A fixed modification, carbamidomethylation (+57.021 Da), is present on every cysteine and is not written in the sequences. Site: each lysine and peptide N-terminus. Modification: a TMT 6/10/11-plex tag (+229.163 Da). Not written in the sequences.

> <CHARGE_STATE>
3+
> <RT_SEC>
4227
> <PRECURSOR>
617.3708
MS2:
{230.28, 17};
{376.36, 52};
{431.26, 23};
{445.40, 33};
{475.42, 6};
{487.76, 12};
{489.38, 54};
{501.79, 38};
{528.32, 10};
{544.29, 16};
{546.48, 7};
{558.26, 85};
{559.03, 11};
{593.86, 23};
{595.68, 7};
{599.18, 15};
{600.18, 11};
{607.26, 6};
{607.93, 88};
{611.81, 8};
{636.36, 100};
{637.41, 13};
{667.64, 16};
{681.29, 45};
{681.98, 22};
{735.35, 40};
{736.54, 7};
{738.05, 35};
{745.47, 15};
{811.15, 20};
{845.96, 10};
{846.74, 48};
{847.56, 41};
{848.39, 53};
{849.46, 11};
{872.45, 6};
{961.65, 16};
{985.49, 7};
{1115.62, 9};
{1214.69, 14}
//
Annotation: 376.36 is y1 +K; 489.38 is y2 +I; 636.36 is y3 +F; 735.35 is y4 +V; 848.39 is y5 +L; 961.65 is y6 +I; 745.47 is y10^2+; 475.42 is b2 +MN; 445.40 is b5^2+ +REE; 501.79 is b6^2+ +I; 1115.62 is b7 +L; 558.26 is b7^2+; 1214.69 is b8 +V; 607.93 is b8^2+; 681.29 is b9^2+ +F; 738.05 is b10^2+ +I; 872.45 is b5-NH3; 985.49 is b6-NH3; 599.18 is b8-H2O^2+ or b8-NH3^2+; 637.41 is y3 isotope; 849.46 is y5 isotope
Hits:
* MNREEILVFIK, very strong, 99%
Modifications: only the fixed ones; Elemental formula: C79[13C]8H146N18[15N]2O21S; Calculated monoisotopic mass: 1849.0901 Da; Precursor mass error: +0.2 ppm; Intensity explained: 70%; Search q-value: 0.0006

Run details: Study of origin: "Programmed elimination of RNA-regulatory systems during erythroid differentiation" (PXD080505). The study's record names Homo sapiens and Mus musculus. Sample conditions: material: sorted blood reticulocytes; method: TMT multiplexed, SPS-MS3 with FAIMS; fraction: BPRP fraction 01. Digestion protease: trypsin. The experiment used CID for fragmentation. Low-resolution MS/MS; allow 0.5 m/z on fragment masses.